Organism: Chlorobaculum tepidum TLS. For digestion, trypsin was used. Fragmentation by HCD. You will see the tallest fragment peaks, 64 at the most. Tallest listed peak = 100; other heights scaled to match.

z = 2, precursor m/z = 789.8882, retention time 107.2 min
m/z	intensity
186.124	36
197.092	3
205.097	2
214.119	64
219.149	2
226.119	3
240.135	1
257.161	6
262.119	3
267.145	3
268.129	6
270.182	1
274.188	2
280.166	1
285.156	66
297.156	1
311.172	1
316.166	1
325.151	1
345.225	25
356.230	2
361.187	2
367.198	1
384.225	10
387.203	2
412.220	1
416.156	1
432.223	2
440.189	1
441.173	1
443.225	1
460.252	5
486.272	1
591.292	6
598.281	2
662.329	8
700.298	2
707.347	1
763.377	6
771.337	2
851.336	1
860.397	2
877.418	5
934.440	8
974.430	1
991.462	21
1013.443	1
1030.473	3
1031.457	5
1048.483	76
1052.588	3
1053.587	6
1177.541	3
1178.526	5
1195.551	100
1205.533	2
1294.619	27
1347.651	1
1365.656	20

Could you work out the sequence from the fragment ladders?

The precursor's neutral mass is 1577.762 Da, given m/z 789.8882 and charge 2+.

y fragments, read from the C-terminus, starting with one water and one proton (19.018):
y2 274.188: +255.170 = a gap, perhaps R + V
y3 345.225: +71.037 = A
y4 460.252: +115.027 = D
y5 591.292: +131.040 = M
y6 662.329: +71.037 = A
y7 763.377: +101.048 = T
y8 877.418: +114.041 = N
y9 934.440: +57.022 = G
y10 991.462: +57.022 = G
y11 1048.483: +57.021 = G
y12 1195.551: +147.068 = F
y13 1294.619: +99.068 = V
y14 1365.656: +71.037 = A
End of the y ladder to MH+: 213.11 = a gap, perhaps G + R, or N + V

Start at 1.007 (a proton) and follow the b series from the N-terminus:
b2 214.119: +213.112 = a gap, perhaps G + R, or N + V
b3 285.156: +71.037 = A
b4 384.225: +99.069 = V

Reading, N- to C-terminus: [gap 213.112]AVFGGGNTAMDA[gap 255.170] (unresolved stretches are given as masses).

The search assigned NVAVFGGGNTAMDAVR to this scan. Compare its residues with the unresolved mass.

213.112 Da is NV, whose residues add up to 213.111.
255.170 Da is VR, whose residues add up to 255.170.
Its calculated mass is 1577.762 Da, and the precursor gives 1577.762.

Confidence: 99%
Peak annotations: {"186.124": "a2", "197.092": "b2-NH3", "205.097": "internal FG", "214.119": "b2", "257.161": "a3", "262.119": "internal FGG", "267.145": "b3-H2O", "268.129": "b3-NH3", "270.182": "internal VAV", "274.188": "y2", "285.156": "b3", "345.225": "y3", "356.230": "a4", "361.187": "internal VFGG", "367.198": "b4-NH3", "384.225": "b4", "443.225": "y4-NH3", "460.252": "y4", "591.292": "y5", "598.281": "y12++", "662.329": "y6", "763.377": "y7", "860.397": "y8-NH3", "877.418": "y8", "934.440": "y9", "974.430": "y10-NH3", "991.462": "y10", "1030.473": "y11-H2O", "1031.457": "y11-NH3", "1048.483": "y11", "1177.541": "y12-H2O", "1178.526": "y12-NH3", "1195.551": "y12", "1294.619": "y13", "1347.651": "y14-H2O", "1365.656": "y14"}